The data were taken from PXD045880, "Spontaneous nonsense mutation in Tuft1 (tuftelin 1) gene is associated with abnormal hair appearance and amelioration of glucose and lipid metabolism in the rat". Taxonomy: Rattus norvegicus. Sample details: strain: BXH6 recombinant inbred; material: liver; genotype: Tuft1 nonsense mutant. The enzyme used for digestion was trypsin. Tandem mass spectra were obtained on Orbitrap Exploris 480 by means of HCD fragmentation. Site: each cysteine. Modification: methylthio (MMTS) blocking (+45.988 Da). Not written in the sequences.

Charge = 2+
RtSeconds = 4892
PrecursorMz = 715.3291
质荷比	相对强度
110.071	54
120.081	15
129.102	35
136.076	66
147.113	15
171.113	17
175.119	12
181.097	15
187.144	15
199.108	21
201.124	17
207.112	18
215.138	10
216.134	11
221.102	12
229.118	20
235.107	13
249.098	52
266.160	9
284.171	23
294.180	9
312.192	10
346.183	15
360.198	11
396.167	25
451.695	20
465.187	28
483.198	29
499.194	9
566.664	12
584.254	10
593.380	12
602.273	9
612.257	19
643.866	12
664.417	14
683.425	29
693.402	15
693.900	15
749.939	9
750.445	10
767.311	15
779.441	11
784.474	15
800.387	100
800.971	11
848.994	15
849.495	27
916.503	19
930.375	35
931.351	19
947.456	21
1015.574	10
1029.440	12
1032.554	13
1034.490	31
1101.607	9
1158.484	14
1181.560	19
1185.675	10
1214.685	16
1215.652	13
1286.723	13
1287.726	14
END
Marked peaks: y7 (800.387), imm(H) (110.071), b2 (249.098), y9 (1034.490), b4 (483.198), b4-H2O (465.187), b3 (396.167), y8 (947.456), b5-H2O (612.257), y10 (1181.560), imm(F) (120.081), y3 (346.183), y1 (175.119), a2 (221.102)
Peptide candidates: {"(-17.03)-QHFSFPLEDGNR": "99%"}
Monoisotopic mass: 1428.6422 Da
Mass error: +1.0 ppm
Backbone bonds with an ion: 6 of 11
From protein: Myb-binding protein 1A (Mybbp1a, O35821)
Taxon: Rattus norvegicus
Order not shown by the fragments: Q1-H2, P6-D9, G10-N11